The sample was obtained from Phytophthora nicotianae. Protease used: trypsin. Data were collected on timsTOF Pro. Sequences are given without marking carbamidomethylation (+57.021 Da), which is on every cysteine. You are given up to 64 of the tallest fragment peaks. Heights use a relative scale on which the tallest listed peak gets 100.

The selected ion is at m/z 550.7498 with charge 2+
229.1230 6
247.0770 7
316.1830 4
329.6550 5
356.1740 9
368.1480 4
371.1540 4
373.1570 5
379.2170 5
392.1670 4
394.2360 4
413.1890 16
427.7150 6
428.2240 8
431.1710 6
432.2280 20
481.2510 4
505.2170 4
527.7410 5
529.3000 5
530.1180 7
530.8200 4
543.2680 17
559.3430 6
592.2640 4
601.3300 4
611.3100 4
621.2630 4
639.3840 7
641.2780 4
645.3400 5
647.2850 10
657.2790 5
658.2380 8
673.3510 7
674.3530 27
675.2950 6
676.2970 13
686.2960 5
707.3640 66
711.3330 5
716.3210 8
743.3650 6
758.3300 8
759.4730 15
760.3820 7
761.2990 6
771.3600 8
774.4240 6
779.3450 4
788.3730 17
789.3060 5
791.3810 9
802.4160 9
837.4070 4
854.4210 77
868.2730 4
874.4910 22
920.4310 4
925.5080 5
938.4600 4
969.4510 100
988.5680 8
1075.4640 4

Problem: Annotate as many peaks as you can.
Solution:
  432.2280 y3 +HLY
  707.3640 y5 +FQ
  854.4210 y6 +F
  427.7150 y6++
  969.4510 y7 +D
  247.0770 b2 +MD
  543.2680 y4-NH3
  837.4070 y6-NH3
  789.3060 b6-NH3

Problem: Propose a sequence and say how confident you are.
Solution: MDFFQHLY, probability 90%

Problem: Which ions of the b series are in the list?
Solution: b2.